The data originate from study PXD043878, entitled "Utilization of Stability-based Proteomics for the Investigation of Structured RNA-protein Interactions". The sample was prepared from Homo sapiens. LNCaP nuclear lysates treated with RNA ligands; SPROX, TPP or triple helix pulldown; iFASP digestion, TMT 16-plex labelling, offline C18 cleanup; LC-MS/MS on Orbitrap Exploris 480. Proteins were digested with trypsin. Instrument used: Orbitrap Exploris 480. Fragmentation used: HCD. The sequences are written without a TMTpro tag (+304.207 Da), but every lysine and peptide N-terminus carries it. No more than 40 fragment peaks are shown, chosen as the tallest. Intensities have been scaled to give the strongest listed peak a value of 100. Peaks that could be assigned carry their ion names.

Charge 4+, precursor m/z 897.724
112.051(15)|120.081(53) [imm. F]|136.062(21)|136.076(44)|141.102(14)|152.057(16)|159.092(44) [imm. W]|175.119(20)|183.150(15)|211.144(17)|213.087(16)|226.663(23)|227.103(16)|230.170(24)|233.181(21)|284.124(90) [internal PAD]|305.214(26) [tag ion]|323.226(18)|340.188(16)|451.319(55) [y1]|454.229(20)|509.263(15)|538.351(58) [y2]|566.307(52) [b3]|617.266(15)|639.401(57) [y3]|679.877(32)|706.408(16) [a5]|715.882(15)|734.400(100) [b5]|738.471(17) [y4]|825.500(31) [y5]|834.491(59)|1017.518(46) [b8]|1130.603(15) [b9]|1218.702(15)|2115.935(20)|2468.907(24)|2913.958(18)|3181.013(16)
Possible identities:
1) SSSPAPADIAQTVQEDLRTFSWASVTSK (0.90)
Modifications: only the fixed ones
Theoretical neutral mass: 3586.8764 Da
Backbone bonds with an ion: 9 of 27
Protein match: Ras GTPase-activating protein-binding protein 1 (G3BP1, Q13283)
Residues: 230-257
Organism: Homo sapiens
Neutral mass: 3586.867 Da
Order taken from the database: S1-S3, P4-A5, P6-D8, A10-A23